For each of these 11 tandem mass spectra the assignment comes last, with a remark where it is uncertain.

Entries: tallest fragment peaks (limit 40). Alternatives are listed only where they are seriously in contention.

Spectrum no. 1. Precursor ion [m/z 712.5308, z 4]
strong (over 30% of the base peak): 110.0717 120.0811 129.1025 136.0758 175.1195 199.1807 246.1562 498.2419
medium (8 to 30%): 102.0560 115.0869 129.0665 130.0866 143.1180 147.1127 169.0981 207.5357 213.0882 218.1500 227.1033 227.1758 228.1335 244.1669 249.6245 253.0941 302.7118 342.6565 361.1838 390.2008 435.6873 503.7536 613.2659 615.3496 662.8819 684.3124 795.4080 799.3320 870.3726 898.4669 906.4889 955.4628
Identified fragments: none
Best hit: no confident match

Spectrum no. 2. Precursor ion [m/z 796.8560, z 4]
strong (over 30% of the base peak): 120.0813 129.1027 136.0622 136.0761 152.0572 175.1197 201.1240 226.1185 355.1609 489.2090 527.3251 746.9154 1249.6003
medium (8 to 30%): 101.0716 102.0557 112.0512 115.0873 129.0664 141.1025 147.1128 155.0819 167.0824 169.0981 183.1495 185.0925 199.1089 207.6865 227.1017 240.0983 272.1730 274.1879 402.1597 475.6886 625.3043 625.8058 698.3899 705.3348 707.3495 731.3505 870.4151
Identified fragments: none
Best hit: unknown

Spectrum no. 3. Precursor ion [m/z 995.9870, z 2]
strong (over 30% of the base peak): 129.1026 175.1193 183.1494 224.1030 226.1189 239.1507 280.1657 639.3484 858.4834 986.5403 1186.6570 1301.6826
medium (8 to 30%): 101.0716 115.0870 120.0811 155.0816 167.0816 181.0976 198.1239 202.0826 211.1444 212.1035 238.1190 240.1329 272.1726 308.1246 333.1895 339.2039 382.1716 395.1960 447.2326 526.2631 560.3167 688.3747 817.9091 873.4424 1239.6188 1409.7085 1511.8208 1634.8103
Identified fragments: 175.1193 is y1 | 333.1895 is y3 | 447.2326 is y4 | 560.3167 is y5 | 688.3747 is y6 | 858.4834 is y8 | 986.5403 is y9 | 1186.6570 is y11 | 1301.6826 is y12 | 1511.8208 is y14 | 238.1190 is b3-H2O | 382.1716 is b5-H3PO4 | 212.1035 is internal GPG | 101.0716 is imm. Q
Best hit: TGPGS[+79.9663]PLDSIQGLQLNGTR
Probability: 0.80
Not ruled out: T[+79.9663]GPGSPLDSIQGLQLNGTR [0.15]

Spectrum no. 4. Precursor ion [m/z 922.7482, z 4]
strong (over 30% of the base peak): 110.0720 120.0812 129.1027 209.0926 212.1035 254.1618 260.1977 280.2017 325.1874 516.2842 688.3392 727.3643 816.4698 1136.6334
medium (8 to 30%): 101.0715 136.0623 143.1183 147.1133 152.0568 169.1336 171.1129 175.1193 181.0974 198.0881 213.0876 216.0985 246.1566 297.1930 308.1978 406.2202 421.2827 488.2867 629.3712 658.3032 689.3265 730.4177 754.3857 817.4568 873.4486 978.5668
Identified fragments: none
Best hit: unassigned

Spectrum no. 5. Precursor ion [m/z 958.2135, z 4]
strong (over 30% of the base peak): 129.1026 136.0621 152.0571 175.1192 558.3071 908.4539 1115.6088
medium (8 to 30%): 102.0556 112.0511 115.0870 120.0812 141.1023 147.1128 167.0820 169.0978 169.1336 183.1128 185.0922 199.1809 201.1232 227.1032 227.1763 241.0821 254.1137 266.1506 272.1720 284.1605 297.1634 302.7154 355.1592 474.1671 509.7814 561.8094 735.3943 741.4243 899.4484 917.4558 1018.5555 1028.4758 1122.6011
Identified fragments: none
Best hit: unassigned

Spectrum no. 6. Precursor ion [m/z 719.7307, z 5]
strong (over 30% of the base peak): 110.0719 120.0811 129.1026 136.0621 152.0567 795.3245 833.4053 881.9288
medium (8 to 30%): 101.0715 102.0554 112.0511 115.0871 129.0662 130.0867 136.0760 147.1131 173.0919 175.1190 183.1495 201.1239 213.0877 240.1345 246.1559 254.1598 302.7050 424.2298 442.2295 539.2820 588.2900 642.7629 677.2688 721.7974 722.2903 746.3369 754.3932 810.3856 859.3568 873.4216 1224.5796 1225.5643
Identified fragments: none
Best hit: none found

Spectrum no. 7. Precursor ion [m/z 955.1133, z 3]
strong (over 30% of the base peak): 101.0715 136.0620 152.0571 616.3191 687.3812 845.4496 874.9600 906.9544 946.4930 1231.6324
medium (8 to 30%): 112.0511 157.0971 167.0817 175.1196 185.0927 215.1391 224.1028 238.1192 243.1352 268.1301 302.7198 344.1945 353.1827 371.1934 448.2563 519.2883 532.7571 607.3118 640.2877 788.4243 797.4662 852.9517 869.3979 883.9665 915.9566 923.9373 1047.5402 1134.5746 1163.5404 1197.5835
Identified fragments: none
Best hit: no confident match

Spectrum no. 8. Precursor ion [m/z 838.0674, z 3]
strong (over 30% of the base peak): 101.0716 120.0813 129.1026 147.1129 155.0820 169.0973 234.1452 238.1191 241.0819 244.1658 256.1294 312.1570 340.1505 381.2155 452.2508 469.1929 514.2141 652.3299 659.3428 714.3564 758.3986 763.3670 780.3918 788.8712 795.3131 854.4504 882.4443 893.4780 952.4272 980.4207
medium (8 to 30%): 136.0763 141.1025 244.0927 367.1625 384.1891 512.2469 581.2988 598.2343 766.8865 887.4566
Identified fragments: 147.1129 is y1 | 234.1452 is y2 | 381.2155 is y3 | 452.2508 is y4 | 581.2988 is y5 | 652.3299 is y6 | 780.3918 is y7 | 893.4780 is y8 | 766.8865 is y14++ | 980.4207 is b9 | 129.1026 is y1-H2O | 763.3670 is y7-NH3 | 244.0927 is b3-H2O | 714.3564 is b7-H3PO4 | 795.3131 is b7-NH3 | 882.4443 is b9-H3PO4 | 952.4272 is a9 | 141.1025 is internal PA-CO | 155.0820 is internal PG | 169.0973 is internal PA | 238.1191 is internal PGT-H2O | 256.1294 is internal PGT | 384.1891 is internal PGTQ | 512.2469 is internal PGTQQ | 101.0716 is imm. Q | 120.0813 is imm. F
Best hit: SSSLNRS[+79.9663]PAPGTQQQIQAEAFSK
Probability: 0.35
Not ruled out: SS[+79.9663]SLNRSPAPGTQQQIQAEAFSK [0.20]; SSS[+79.9663]LNRSPAPGTQQQIQAEAFSK [0.15]; S[+79.9663]SSLNRSPAPGTQQQIQAEAFSK [0.15]

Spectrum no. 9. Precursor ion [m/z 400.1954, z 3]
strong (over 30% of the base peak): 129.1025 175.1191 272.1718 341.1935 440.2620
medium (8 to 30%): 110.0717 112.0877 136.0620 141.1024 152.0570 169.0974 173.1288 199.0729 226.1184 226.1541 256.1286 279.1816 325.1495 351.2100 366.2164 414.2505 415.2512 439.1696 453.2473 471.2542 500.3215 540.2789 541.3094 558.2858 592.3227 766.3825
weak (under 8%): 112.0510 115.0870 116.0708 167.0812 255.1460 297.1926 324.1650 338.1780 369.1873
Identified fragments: 175.1191 is y1 | 272.1718 is y2 | 439.1696 is y3 | 226.1541 is b2 | 297.1926 is b3 | 471.2542 is b5 | 558.2858 is b6 | 255.1460 is y2-NH3 | 341.1935 is y3-H3PO4 | 440.2620 is y4-H3PO4 | 541.3094 is y5-H3PO4 | 279.1816 is b3-H2O | 366.2164 is b4-H2O | 453.2473 is b5-H2O | 540.2789 is b6-H2O | 141.1024 is internal PA-CO | 169.0974 is internal PA | 256.1286 is internal PAS | 112.0877 is imm. R-NH3
Best hit: KPASSSTVS[+79.9663]PR with an M+2 precursor
Probability: 0.99
Matched intensity: 61%; Cleavages seen: 7 of 10

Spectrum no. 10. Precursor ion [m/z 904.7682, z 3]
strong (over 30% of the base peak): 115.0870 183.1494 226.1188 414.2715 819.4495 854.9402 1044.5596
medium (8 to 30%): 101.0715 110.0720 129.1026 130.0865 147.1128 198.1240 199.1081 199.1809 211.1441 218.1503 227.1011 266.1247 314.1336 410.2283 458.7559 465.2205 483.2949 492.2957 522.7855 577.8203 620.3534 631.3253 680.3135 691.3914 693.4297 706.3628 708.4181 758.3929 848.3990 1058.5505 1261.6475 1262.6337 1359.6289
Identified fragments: none
Best hit: not identified

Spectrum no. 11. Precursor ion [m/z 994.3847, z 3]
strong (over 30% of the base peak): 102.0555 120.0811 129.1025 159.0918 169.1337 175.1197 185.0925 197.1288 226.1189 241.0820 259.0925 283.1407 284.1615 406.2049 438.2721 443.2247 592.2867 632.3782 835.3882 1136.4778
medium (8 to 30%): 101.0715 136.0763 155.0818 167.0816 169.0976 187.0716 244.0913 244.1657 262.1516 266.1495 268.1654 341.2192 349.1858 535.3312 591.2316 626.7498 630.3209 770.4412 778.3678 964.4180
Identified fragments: none
Best hit: unknown

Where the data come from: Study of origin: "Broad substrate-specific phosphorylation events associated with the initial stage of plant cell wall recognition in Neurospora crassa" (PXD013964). Sample from Neurospora crassa. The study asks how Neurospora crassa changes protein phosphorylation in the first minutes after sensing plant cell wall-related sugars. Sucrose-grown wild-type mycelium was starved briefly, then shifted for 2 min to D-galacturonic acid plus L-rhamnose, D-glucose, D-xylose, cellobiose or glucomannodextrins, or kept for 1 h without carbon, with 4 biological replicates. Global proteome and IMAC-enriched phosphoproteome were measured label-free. Note that the instrument was Q Exactive.